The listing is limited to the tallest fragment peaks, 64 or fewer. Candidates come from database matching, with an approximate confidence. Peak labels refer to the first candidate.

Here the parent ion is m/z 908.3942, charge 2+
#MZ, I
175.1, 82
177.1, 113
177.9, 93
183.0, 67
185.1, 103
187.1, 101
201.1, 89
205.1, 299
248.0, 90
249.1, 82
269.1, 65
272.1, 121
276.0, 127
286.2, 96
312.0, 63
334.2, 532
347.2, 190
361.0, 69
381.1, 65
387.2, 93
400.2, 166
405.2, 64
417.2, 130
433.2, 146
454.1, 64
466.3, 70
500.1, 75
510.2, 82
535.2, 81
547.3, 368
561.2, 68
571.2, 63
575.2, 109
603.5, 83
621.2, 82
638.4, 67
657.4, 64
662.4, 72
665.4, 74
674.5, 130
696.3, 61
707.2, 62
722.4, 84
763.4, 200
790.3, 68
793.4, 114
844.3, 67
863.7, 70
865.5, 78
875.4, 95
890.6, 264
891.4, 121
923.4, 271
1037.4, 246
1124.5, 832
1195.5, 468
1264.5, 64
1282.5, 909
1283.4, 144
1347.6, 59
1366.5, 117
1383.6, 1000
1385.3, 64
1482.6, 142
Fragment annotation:
* 185.1 = y1 +R[Label:13C(6)15N(4)]
* 272.1 = y2 +S
* 400.2 = y3 +Q
* 547.3 = y4 +F
* 662.4 = y5 +D
* 763.4 = y6 +T
* 923.4 = y7 +C[Carbamidomethyl]
* 1037.4 = y8 +N
* 1124.5 = y9 +S
* 1195.5 = y10 +A
* 1282.5 = y11 +S
* 1383.6 = y12 +T
* 1482.6 = y13 +V
* 205.1 = b2 +FG
* 334.2 = b3 +E
* 433.2 = b4 +V
* 621.2 = b6 +TS
* 510.2 = y8-H2O++
* 1264.5 = y11-H2O
* 1366.5 = y12-NH3
* 187.1 = b2-H2O
* 875.4 = b9-H2O
* 177.1 = a2
* 405.2 = a4
* 1283.4 = y11 M+1
Call: FGEVTSASNC[Carbamidomethyl]TDFQSR[Label:13C(6)15N(4)] (very high)
Mods: carbamidomethylation on C10 and a heavy SILAC label on R16
Chemical formula: C68[13C]6H112N18[15N]4O29S
Precursor neutral mass: 1814.774 Da
Residues the ladder does not order: F1-G2

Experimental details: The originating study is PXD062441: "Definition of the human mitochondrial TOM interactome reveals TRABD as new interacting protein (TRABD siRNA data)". Material from Homo sapiens was analysed. Recorded for this sample: strain: HEK293 Flp-In T-REx; material: whole cell lysate; medium: SILAC DMEM high glucose with 10% dialyzed FBS; time: 72 h after siRNA transfection; silac mix: TRABD siRNA versus non-targeting siRNA. Peptides were produced with trypsin as the protease. How were the spectra acquired? On Orbitrap Ascend, using HCD. The fragment scans are low resolution (about ±0.5 m/z).